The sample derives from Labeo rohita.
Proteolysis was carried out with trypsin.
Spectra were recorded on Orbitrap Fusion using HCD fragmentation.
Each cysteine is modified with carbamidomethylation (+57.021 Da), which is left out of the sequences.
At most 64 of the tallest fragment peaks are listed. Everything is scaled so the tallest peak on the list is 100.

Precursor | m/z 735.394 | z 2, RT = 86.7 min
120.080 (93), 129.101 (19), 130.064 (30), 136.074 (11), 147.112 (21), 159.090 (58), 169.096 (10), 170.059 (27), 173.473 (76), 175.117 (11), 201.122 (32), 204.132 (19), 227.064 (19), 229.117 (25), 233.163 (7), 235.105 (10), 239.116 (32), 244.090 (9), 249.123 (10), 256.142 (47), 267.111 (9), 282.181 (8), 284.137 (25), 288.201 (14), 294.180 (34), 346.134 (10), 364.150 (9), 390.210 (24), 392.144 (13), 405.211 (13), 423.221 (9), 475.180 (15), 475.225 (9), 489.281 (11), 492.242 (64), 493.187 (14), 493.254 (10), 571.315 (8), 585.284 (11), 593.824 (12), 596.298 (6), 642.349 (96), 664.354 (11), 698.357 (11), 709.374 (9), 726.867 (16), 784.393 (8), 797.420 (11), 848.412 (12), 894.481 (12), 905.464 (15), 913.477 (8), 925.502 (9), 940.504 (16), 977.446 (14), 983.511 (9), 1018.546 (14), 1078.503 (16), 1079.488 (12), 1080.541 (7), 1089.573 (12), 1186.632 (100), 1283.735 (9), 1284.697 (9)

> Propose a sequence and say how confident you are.
WPPALSSEIVWGK [confident, 99%]

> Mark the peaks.
- 129.101: y1-H2O
- 147.112: y1
- 159.090: Imm-W
- 204.132: y2
- 256.142: a2
- 282.181: internal PAL
- 284.137: b2
- 390.210: y3
- 489.281: y4
- 585.284: internal PALSSE
- 593.824: y11++
- 642.349: y12++
- 726.867: precursor-NH3++
- 905.464: y8
- 1018.546: y9
- 1089.573: y10
- 1186.632: y11

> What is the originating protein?
alpha-glucosidase (ROHU_027176, A0A498MAV4), residues 1304 to 1316; number of other genes with the same peptide: 1.

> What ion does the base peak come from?
m/z 1186.632 is identified as y11, representing the last 11 residues (PALSSEIVWGK), charge 1+.

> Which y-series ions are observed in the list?
y1, y2, y3, y4, y8, y9, y10, y11 and y12.